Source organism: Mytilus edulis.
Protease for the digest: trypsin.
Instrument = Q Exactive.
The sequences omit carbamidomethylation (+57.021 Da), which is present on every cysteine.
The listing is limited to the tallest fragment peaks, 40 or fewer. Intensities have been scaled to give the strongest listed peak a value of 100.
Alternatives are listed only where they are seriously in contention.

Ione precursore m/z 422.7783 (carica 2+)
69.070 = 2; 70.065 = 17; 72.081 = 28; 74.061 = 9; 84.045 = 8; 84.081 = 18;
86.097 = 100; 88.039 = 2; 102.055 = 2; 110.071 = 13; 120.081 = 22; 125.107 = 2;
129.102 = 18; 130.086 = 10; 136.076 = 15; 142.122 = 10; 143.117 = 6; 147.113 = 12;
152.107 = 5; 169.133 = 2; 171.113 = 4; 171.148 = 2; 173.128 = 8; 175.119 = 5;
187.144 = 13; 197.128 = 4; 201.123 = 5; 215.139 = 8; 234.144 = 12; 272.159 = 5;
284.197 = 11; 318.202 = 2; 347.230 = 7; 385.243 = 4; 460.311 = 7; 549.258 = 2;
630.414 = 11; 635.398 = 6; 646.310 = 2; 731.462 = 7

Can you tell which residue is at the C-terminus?
Lysine [K].

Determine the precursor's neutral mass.
With 1.00728 as the proton mass, (m/z − 1.00728) × 2 = 843.542 Da.

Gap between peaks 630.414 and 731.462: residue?
Measured gap 101.048 versus residue mass 101.048: a match to threonine (T).

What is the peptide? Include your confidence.
LTGILLSK
Conf.: very strong

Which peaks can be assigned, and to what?
ion	m/z
immonium L/I	86.10
y1-H2O	129.10
immonium K-NH3	84.08
a2	187.14
y2	234.14
y1	147.11
y6	630.41
int GIL	284.20
y1-NH3	130.09
immonium T	74.06
b2	215.14
int LS-CO	173.13
y3	347.23
y4	460.31
y7	731.46
int GI-CO	143.12
int LS	201.12
b3	272.16
b4	385.24
b2-H2O	197.13
int GI	171.11

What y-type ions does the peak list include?
y1, y2, y3, y4, y6 and y7.

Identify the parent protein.
Uncharacterized protein (MEDL_8298, A0A8S3QB74), residues 22 to 29 (shared; other genes: 1).

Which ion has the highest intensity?
At m/z 86.097 the ion is immonium L/I, which denotes the immonium ion of leucine or isoleucine.